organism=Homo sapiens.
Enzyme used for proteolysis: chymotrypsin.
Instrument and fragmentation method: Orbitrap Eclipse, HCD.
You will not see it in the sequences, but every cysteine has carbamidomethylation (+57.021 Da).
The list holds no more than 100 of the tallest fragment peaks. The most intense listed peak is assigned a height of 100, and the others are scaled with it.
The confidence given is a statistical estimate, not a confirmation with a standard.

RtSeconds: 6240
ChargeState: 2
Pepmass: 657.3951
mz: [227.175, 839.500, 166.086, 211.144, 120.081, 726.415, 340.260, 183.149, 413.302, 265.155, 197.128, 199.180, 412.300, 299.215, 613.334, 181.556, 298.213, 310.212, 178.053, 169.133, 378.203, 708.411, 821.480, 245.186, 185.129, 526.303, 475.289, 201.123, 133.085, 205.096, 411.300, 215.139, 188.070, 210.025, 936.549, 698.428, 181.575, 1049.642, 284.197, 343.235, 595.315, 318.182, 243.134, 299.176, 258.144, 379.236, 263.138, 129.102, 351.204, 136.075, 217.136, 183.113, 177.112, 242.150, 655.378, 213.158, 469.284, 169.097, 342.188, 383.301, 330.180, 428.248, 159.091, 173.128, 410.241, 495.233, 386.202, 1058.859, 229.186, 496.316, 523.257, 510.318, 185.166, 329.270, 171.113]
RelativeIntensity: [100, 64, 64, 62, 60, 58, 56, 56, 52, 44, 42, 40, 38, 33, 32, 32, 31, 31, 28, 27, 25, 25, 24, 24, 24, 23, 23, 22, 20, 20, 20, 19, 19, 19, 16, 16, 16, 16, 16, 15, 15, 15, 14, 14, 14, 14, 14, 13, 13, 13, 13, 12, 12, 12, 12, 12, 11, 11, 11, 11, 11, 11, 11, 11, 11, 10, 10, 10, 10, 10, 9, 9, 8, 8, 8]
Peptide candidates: {"ISGIGIGGALPIVF": "confident, 99%"}
Elemental formula: C63H104N14O16
Precursor error: +0.1 ppm
Cleavages seen: 9 of 13
From protein: Synaptic vesicle glycoprotein 2B (SV2B, Q7L1I2)
Location: 207-220
Taxon: Homo sapiens
Precursor neutral mass: 1312.776 Da
Labelled peaks:
y1+ 166.09
y2+ 265.16
y4+ 475.29
b2+ 201.12
b3+ 258.14
b5+ 428.25
b8+ 655.38
b9+ 726.42
b10+ 839.50
b11+ 936.55
b12+ 1049.64
b2-H2O+ 183.11
b5-H2O+ 410.24
b9-H2O+ 708.41
b10-H2O+ 821.48
a2+ 173.13
internal-GAL 242.15
internal-IGI 284.20
internal-PIV 310.21
imm(F) 120.08